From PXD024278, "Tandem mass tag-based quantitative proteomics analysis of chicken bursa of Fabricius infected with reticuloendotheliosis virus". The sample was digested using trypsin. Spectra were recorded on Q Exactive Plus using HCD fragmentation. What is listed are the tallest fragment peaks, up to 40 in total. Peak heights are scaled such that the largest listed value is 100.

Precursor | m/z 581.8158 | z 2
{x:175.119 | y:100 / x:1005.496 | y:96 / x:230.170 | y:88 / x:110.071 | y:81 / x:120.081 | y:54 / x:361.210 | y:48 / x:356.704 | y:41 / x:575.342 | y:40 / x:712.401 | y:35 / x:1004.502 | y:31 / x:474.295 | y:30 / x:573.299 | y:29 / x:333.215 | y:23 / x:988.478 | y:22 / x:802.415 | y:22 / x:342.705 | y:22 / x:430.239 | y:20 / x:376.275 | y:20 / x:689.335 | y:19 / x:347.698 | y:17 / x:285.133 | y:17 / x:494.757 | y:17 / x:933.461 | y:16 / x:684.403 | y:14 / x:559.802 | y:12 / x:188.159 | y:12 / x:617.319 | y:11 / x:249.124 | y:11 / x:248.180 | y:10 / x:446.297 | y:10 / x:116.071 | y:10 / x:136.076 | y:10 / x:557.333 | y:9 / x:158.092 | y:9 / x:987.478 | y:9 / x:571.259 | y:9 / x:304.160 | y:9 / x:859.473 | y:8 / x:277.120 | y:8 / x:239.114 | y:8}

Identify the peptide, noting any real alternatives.
(+229.16)-MITHFER (secure)

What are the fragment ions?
{"110.071": "imm(H)", "120.081": "imm(F)", "158.092": "y1-NH3+", "175.119": "y1+", "230.170": "tag ion", "239.114": "int TH", "249.124": "int FE-CO", "277.120": "int FE", "285.133": "int HF", "304.160": "y2+", "333.215": "a1+", "347.698": "b4-H2O++", "356.704": "b4++", "361.210": "b1+", "430.239": "b5++", "446.297": "a2+", "474.295": "b2+", "494.757": "b6++", "557.333": "b3-H2O+", "571.259": "y4-NH3+", "573.299": "p-NH3++", "575.342": "b3+", "684.403": "a4+", "689.335": "y5+", "712.401": "b4+", "802.415": "y6+", "859.473": "b5+"}

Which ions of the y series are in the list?
y1, y2, y5 and y6.

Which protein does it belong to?
Transmembrane protein 87B (TMEM87B, A0A8V0Z9L2), residues 561 to 567.

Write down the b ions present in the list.
b1, b2, b3, b4, b5 and b6.

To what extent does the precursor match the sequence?
theoretical_mz=581.8157; error=+0.3 ppm.